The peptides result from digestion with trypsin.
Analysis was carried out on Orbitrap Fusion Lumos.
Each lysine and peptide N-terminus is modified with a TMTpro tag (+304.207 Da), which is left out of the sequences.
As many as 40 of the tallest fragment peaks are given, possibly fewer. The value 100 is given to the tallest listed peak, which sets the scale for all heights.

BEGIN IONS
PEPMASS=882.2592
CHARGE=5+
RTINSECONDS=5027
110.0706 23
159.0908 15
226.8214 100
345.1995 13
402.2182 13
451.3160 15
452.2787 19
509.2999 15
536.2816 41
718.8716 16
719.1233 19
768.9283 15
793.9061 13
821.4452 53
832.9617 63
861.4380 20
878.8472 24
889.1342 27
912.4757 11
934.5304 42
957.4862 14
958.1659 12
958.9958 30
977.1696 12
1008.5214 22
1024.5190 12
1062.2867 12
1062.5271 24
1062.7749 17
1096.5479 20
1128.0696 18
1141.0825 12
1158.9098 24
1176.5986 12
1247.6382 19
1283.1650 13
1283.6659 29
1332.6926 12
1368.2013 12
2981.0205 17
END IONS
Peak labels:
* 536.2816 = y_4+
* 861.4380 = y_7+ +PLD
* 832.9617 = y_11++
* 958.9958 = y_13++ +HD
* 1008.5214 = y_14++ +V
* 1141.0825 = y_17++ +GAH
* 1176.5986 = y_18++ +A
* 1247.6382 = y_20++ +AA
* 1283.1650 = y_21++ +A
* 1332.6926 = y_22++ +V
* 1368.2013 = y_23++ +A
* 912.4757 = y_23+++
* 958.1659 = y_24+++ +H
* 977.1696 = y_25+++ +G
* 1024.5190 = y_27+++ +AA
* 1096.5479 = y_29+++ +DT
* 452.2787 = b_1+ +F
* 509.2999 = b_2+ +G
* 821.4452 = b_5+ +PTN
* 934.5304 = b_6+ +I
* 957.4862 = b_16++
* 1128.0696 = b_21++
* 878.8472 = precursor-NH3^5
* 110.0706 = immonium H
* 159.0908 = immonium W
* 1283.6659 = y_21++ isotope
Rank 1: FGPTNIWDTAAGHAVAAAAGAHVHDWQGKPLDYTPR - very strong
Elemental formula: C188[13C]14H298N52[15N]4O55 | Intensity explained: 64%